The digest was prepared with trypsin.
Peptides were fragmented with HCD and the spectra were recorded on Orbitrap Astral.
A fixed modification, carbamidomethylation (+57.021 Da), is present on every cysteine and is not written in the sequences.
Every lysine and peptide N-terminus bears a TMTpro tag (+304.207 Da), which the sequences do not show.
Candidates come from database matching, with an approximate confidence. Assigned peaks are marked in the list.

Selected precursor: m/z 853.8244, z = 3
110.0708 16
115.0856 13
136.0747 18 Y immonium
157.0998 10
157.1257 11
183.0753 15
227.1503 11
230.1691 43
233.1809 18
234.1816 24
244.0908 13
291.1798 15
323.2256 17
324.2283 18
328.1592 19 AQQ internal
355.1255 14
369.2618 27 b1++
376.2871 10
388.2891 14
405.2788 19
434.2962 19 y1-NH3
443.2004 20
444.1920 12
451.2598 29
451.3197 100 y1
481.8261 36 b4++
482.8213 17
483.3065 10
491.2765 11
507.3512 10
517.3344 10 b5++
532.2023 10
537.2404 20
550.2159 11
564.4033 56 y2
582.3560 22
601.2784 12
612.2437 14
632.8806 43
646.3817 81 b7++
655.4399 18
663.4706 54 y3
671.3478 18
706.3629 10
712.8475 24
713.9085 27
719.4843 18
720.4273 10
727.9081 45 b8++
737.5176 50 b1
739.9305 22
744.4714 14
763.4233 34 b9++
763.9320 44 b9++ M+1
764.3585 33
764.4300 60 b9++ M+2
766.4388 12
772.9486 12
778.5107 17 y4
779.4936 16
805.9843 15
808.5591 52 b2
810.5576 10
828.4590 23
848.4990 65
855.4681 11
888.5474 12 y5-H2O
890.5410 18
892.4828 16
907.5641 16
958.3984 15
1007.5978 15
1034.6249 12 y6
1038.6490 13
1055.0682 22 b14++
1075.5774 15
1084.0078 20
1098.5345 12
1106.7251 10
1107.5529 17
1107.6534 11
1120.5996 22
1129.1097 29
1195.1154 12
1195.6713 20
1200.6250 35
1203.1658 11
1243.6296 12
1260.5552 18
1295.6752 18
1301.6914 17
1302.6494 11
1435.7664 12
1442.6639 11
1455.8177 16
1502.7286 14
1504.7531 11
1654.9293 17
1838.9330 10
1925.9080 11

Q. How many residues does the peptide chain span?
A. A total of 15 residues.

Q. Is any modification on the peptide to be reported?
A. No, nothing to report.

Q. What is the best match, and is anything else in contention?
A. KAPGAEEYAQQDVLK (0.99)

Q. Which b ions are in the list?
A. b1, b2, b4, b5, b7, b8, b9 and b14.